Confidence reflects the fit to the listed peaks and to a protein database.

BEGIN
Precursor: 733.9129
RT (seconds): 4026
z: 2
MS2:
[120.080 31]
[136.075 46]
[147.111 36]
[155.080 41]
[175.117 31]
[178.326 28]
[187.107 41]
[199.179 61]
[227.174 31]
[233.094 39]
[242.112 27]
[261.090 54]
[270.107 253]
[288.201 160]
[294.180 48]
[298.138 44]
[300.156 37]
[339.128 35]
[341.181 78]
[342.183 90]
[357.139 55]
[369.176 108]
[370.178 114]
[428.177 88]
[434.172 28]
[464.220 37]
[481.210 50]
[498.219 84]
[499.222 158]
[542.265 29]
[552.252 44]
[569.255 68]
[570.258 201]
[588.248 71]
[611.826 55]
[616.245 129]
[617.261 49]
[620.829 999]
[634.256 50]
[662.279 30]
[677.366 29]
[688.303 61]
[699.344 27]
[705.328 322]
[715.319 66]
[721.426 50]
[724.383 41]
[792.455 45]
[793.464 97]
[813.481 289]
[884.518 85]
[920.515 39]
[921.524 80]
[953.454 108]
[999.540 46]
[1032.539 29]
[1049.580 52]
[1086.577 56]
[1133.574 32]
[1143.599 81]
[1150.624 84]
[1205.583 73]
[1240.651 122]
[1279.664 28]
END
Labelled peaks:
175.12  y1
199.18  a2
227.17  b2
242.11  int(PGS)
288.20  y2
357.14  int(PGSD)
428.18  int(PGSDA)
611.83  y12-H2O 2+
620.83  y12 2+
677.37  y13 2+
813.48  y7
884.52  y8
999.54  y9
1086.58  y10
1143.60  y11
1240.65  y12
Proposed sequence: LLPGSDAPVITDIR, 99%
Calculated monoisotopic mass: 1465.8140 Da; Explained intensity: 40%; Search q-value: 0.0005; Neutral mass: 1465.811 Da

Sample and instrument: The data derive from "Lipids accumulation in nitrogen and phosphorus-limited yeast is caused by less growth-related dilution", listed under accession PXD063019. The study's record names Yarrowia lipolytica and Rhodotorula toruloides. The sample: strain: IFO0880; material: cells; method: label-free data-dependent acquisition, Orbitrap Fusion Lumos. Proteins were digested with trypsin. Method used for fragmentation: HCD.